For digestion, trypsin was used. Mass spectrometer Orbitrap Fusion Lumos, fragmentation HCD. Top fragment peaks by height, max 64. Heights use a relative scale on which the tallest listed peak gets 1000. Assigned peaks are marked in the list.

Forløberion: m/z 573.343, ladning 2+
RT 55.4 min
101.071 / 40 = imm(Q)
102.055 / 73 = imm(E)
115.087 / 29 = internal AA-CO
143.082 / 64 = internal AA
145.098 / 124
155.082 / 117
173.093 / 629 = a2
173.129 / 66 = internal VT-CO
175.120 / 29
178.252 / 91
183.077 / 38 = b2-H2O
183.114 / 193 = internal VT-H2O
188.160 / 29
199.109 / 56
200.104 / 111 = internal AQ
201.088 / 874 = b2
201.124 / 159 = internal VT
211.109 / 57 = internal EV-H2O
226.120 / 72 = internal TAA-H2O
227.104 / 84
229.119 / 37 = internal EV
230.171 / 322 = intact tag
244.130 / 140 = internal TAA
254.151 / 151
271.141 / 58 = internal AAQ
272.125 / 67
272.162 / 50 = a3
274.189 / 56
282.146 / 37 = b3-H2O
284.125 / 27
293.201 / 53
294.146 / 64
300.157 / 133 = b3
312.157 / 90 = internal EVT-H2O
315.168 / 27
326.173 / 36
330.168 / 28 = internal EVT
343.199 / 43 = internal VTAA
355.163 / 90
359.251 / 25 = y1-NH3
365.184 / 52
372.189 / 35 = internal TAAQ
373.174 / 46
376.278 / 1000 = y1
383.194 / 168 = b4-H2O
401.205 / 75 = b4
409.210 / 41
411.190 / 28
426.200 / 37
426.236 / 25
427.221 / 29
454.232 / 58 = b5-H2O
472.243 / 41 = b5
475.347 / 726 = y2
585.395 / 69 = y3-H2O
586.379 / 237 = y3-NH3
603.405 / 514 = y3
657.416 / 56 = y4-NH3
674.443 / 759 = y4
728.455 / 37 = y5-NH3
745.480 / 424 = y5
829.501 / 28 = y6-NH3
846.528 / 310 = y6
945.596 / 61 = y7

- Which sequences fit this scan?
  * AEVTAAQVK[+229.1629] | almost certain

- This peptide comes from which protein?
  Elongation factor Ts (tsf, B8FRG4), residues 2 to 10.